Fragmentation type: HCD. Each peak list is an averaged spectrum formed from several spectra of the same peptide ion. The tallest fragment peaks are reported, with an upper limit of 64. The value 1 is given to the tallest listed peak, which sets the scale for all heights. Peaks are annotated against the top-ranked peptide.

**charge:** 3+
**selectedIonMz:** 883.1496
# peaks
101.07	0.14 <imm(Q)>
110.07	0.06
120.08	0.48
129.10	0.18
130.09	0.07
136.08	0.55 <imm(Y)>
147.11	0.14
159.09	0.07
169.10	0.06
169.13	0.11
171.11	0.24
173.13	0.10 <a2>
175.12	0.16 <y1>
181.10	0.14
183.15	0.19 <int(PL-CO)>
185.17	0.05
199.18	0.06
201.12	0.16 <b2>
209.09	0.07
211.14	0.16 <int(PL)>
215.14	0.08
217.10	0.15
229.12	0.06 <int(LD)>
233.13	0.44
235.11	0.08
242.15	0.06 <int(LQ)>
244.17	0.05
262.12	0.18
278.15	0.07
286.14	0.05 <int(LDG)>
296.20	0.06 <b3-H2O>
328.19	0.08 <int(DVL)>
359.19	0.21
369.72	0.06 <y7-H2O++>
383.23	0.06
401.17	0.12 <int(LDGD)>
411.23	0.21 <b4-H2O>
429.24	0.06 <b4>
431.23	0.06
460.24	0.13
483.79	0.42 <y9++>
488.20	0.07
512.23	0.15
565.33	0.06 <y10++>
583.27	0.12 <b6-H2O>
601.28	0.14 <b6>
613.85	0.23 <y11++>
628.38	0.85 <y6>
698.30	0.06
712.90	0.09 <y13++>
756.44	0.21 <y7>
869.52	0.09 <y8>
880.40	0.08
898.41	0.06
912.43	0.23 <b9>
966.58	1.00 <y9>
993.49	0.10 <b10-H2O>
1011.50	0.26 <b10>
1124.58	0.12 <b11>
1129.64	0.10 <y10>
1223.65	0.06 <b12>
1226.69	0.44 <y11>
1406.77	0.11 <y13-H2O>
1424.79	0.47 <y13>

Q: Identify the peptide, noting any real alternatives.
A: LSLDGDPVDVLVPTPYPLQPGSVIR (0.99)